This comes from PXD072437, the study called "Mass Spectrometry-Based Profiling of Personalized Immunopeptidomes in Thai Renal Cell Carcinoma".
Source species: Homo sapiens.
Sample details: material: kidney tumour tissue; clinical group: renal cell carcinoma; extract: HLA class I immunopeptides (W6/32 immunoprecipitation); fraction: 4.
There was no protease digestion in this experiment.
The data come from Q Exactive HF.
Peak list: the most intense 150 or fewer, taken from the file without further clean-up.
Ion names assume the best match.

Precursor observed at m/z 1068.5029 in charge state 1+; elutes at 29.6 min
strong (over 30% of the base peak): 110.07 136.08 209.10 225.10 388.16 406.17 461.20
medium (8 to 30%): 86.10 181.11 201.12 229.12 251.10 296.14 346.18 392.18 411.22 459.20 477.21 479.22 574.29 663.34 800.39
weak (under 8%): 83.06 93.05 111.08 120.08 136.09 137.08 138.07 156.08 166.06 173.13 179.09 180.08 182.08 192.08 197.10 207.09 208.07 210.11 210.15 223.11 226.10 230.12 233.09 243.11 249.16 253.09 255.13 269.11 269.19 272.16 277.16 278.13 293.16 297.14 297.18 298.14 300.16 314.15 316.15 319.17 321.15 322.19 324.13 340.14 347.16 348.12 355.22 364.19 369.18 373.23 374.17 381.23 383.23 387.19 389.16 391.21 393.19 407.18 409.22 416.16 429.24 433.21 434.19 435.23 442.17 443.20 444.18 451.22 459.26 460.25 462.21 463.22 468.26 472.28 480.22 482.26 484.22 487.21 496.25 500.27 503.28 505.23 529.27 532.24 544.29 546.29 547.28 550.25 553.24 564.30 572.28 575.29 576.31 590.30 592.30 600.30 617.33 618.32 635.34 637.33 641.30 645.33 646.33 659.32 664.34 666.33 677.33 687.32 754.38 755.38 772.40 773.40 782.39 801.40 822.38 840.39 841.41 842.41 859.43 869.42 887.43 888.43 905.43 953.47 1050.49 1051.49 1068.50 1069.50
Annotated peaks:
m/z 182.08: y1 +Y
m/z 269.11: y2 +S
m/z 406.17: y3 +H
m/z 477.21: y4 +A
m/z 590.30: y5 +L
m/z 677.33: y6 +S
m/z 840.39: y7 +Y
m/z 953.47: y8 +L
m/z 229.12: b2 +DL
m/z 392.18: b3 +Y
m/z 479.22: b4 +S
m/z 592.30: b5 +L
m/z 663.34: b6 +A
m/z 800.39: b7 +H
m/z 887.43: b8 +S
m/z 251.10: y2-H2O
m/z 388.16: y3-H2O
m/z 459.20: y4-H2O
m/z 572.28: y5-H2O
m/z 659.32: y6-H2O
m/z 822.38: y7-H2O
m/z 461.20: b4-H2O
m/z 574.29: b5-H2O
m/z 645.33: b6-H2O
m/z 782.39: b7-H2O
m/z 869.42: b8-H2O
m/z 201.12: a2
m/z 364.19: a3
m/z 451.22: a4
m/z 564.30: a5
m/z 635.34: a6
m/z 772.40: a7
m/z 859.43: a8
m/z 1050.49: p-H2O
m/z 1068.50: p
m/z 181.11: AH-CO internal
m/z 197.10: HS-CO internal
m/z 207.09: HS-H2O internal
m/z 209.10: AH internal
m/z 225.10: HS internal
m/z 249.16: LY-CO internal
m/z 272.16: SLA internal
m/z 277.16: LY internal
m/z 278.13: AHS-H2O internal
m/z 296.14: AHS internal
m/z 322.19: LAH internal
m/z 409.22: SLAH internal
m/z 435.23: YSLA internal
m/z 86.10: Imm-L/I
m/z 110.07: Imm-H
m/z 136.08: Imm-Y
m/z 111.08: Imm-H M+1
m/z 137.08: Imm-Y M+1
m/z 210.11: AH internal M+1
m/z 226.10: HS internal M+1
m/z 230.12: b2 M+1
m/z 297.14: AHS internal M+1
m/z 389.16: y3-H2O M+1
m/z 393.19: b3 M+1
m/z 407.18: y3 M+1
m/z 462.21: b4-H2O M+1
m/z 480.22: b4 M+1
m/z 575.29: b5-H2O M+1
m/z 646.33: b6-H2O M+1
m/z 664.34: b6 M+1
m/z 773.40: a7 M+1
m/z 801.40: b7 M+1
m/z 888.43: b8 M+1
m/z 1051.49: p-H2O M+1
m/z 1069.50: p M+1
Suggested sequence: DLYSLAHSY (prob. 0.99)
Modifications: none
Calculated mass: 1067.4924 Da
Precursor error: +3.0 ppm
Taxon: Homo sapiens
Precursor neutral mass: 1067.496 Da